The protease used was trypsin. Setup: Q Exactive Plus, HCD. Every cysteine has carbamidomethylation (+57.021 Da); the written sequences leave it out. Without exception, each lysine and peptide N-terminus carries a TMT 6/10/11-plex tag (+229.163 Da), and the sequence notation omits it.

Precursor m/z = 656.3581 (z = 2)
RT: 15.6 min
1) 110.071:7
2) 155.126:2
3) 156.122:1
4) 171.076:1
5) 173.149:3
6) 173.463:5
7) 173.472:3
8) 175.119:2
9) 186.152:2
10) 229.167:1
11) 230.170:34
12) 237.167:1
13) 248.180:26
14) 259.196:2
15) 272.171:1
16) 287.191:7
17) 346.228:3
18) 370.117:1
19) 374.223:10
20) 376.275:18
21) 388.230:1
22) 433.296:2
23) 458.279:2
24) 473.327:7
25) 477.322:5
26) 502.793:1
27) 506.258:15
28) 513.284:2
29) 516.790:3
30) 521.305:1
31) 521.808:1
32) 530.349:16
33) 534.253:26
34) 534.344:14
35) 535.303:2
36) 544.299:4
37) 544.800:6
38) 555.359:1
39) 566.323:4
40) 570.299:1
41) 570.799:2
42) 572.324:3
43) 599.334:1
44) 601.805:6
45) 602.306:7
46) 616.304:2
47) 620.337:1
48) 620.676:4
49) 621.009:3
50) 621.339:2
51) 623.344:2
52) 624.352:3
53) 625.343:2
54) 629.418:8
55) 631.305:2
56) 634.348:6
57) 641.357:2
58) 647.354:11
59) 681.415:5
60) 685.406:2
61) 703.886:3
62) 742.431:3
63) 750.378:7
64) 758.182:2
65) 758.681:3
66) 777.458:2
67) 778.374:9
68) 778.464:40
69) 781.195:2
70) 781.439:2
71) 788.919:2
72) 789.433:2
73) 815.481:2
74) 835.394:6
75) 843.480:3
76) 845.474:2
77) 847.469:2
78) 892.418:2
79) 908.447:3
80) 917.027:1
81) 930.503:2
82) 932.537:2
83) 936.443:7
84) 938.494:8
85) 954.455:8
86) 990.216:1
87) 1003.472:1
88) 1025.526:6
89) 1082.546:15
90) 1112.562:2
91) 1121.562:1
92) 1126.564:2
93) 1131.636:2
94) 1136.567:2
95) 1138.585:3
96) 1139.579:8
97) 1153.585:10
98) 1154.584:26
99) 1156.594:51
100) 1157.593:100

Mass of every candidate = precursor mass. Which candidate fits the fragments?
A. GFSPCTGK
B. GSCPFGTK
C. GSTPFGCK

Option B, GSCPFGTK. Matches among the b and y ions: 7 for A, 14 for B and 7 for C.

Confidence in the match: high, 99%
Annotated peaks:
- 230.170: whole tag
- 259.196: a1
- 287.191: b1
- 346.228: a2
- 374.223: b2
- 376.275: y1
- 477.322: y2
- 506.258: a3
- 534.253: b3
- 534.344: y3
- 631.305: b4
- 647.354: prec-H2O 2+
- 681.415: y4
- 750.378: a5
- 778.374: b5
- 778.464: y5
- 835.394: b6
- 908.447: a7
- 936.443: b7
- 938.494: y6
- 1025.526: y7